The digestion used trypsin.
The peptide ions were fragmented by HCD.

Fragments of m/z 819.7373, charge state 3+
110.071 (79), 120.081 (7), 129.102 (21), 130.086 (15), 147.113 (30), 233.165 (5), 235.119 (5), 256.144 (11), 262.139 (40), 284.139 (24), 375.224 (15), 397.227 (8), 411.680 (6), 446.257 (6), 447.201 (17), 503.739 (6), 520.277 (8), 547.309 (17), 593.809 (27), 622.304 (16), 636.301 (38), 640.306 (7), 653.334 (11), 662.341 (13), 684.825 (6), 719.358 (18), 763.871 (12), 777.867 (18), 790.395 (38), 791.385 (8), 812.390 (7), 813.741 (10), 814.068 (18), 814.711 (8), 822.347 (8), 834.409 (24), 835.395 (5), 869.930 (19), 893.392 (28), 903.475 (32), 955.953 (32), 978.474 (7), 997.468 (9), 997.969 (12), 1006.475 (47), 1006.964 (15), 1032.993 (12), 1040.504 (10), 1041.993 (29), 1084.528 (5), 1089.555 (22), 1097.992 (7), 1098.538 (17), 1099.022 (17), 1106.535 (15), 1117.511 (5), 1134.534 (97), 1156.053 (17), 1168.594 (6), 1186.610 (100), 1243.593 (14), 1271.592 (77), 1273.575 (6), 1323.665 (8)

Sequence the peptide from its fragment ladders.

The precursor has m/z 819.7373 and charge 3+, which gives a neutral mass of 2456.190 Da.

The y ladder begins at 19.018 (water plus a proton) and is read from the C-terminus:
y1 147.113: +128.095 = K
y2 262.139: +115.026 = D
y3 375.224: +113.085 = L/I
y4 446.257: +71.033 = A
y5 547.309: +101.052 = T
y6 662.341: +115.032 = D
y7 719.358: +57.017 = G
y8 790.395: +71.037 = A
y9 903.475: +113.080 = L/I
y10 1089.555: +186.080 = W
y11 1186.610: +97.055 = P
y12 1323.665: +137.055 = H
Gap between the last y ion and the whole peptide (MH+): 1133.53 = an open gap

b ladder as read from the N-terminus, with a proton (1.007) as the base:
b? 822.347: +821.340 = an open gap
b? 893.392: +71.045 = A
b? 1006.475: +113.083 = L/I
b? 1134.534: +128.059 = Q
b? 1271.592: +137.058 = H

These steps get as far as (821.340 Da)ALQHPWLAGDTALDK, leaving the gaps open. L is written for L/I.

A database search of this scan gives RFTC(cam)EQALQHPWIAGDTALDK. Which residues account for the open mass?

The gap of 821.340 is RFTC(cam)EQ, calculated 821.349.
Whole peptide: calculated 2456.191 Da, measured 2456.190.

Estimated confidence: firm
Peak identities: 147.113 [y1]; 262.139 [y2]; 375.224 [y3]; 446.257 [y4]; 547.309 [y5]; 662.341 [y6]; 719.358 [y7]; 790.395 [y8]; 903.475 [y9]; 1089.555 [y10]; 1186.610 [y11]; 593.809 [y11++]; 1323.665 [y12]; 822.347 [b6]; 411.680 [b6++]; 893.392 [b7]; 447.201 [b7++]; 1006.475 [b8]; 503.739 [b8++]; 1134.534 [b9]; 1271.592 [b10]; 636.301 [b10++]; 684.825 [b11++]; 777.867 [b12++]; 834.409 [b13++]; 869.930 [b14++]; 955.953 [b16++]; 1041.993 [b18++]; 1098.538 [b19++]; 1156.053 [b20++]; 129.102 [y1-H2O]; 130.086 [y1-NH3]; 1168.594 [y11-H2O]; 653.334 [y12-H2O++]; 1117.511 [b9-NH3]; 997.468 [b17-H2O++]; 997.969 [b17-NH3++]; 1032.993 [b18-H2O++]; 1106.535 [a9]; 1243.593 [a10]; 813.741 [parent-H2O+++]; 814.068 [parent-NH3+++]; 235.119 [int HP]; 256.144 [int PW-CO]; 284.139 [int PW]; 640.306 [int PWIAGD]; 110.071 [immonium H]; 120.081 [immonium F]